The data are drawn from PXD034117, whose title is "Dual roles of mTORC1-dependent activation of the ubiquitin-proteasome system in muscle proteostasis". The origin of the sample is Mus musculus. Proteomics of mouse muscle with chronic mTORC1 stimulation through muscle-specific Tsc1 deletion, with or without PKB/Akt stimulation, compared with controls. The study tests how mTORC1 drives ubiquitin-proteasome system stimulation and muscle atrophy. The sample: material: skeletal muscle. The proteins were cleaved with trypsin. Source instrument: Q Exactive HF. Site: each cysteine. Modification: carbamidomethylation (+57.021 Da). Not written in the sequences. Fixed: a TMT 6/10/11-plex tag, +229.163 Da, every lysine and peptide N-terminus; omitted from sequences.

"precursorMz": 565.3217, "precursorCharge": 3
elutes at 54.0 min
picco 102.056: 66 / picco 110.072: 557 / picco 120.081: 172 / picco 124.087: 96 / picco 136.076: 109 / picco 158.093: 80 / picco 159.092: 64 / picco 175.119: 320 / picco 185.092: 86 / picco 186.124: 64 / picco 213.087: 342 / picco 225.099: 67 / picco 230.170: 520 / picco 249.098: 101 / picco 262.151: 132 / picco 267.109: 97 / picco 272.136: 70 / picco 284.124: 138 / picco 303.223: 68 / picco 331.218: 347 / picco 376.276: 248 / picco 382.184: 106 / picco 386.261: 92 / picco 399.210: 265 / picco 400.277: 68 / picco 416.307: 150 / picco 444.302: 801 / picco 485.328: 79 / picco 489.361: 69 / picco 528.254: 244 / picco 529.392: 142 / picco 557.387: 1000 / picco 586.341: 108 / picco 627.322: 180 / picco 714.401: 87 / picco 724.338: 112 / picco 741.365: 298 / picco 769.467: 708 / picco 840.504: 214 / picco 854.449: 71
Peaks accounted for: 175.119 -> y(1); 262.151 -> y(2); 399.210 -> y(3); 528.254 -> y(4); 627.322 -> y(5); 741.365 -> y(6); 854.449 -> y(7); 331.218 -> b(1); 444.302 -> b(2); 557.387 -> b(3); 769.467 -> b(5); 840.504 -> b(6); 158.093 -> y(1)-NH3; 382.184 -> y(3)-NH3; 724.338 -> y(6)-NH3; 303.223 -> a(1); 416.307 -> a(2); 529.392 -> a(3); 185.092 -> int(PD-CO); 213.087 -> int(PD); 225.099 -> int(HS); 249.098 -> int(EH-H2O); 267.109 -> int(EH); 284.124 -> int(PDA); 102.056 -> E immonium; 110.072 -> H immonium; 230.170 -> intact tag
Top hit: TLLPDALNVEHSR
Estimated confidence: 99%
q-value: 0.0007
Source protein: Nebulin (Neb, A0A571BF58)
Protein's organism: Mus musculus
Stretches of unproven order: P4-D5